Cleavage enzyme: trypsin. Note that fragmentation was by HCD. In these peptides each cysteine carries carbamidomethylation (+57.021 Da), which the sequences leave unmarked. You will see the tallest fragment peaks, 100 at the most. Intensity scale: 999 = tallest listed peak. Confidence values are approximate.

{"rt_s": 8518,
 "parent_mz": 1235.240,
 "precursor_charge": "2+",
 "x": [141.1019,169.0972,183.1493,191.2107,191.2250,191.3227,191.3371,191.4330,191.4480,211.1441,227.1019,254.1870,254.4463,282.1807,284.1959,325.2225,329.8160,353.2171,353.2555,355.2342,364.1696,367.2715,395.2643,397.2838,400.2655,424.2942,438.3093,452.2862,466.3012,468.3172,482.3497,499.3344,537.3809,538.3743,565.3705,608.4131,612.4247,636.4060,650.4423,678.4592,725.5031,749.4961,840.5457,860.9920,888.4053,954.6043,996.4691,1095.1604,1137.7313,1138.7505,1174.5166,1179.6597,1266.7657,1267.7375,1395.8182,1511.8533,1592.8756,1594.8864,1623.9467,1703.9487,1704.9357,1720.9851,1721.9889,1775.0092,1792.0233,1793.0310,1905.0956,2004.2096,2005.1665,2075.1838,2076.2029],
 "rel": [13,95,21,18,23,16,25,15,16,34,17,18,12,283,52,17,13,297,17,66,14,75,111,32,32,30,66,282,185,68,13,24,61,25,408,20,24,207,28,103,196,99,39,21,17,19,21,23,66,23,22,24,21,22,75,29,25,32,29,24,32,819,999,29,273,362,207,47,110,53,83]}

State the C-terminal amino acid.
K, lysine.

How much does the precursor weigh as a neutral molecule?
2468.465 Da, i.e. (m/z − 1.00728) × 2.

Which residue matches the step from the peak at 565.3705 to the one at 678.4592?
Subtraction gives 113.0887, which matches the residue mass of leucine or isoleucine (L/I) (113.0841).

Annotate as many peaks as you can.
400.2655 y3 | 499.3344 y4 | 612.4247 y5 | 725.5031 y6 | 1137.7313 y10 | 1266.7657 y11 | 1395.8182 y12 | 1623.9467 y14 | 1720.9851 y15 | 860.9920 y15^2 | 1792.0233 y16 | 1905.0956 y17 | 2075.1838 y19 | 211.1441 b2 | 282.1807 b3 | 395.2643 b4 | 466.3012 b5 | 565.3705 b6 | 678.4592 b7 | 749.4961 b8 | 1703.9487 y15-NH3 | 1775.0092 y16-NH3 | 183.1493 a2 | 254.1870 a3 | 367.2715 a4 | 438.3093 a5 | 141.1019 internal PA-CO | 169.0972 internal PA | 284.1959 internal IAV | 353.2171 internal PAIA | 355.2342 internal AIAV | 397.2838 internal IAVL | 452.2862 internal PAIAV | 1721.9889 y15 iso1 | 1793.0310 y16 iso1 | 2076.2029 y19 iso1

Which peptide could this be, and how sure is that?
* LPAIAVLAPLDEEALLDILVRPK (confidence 0.99)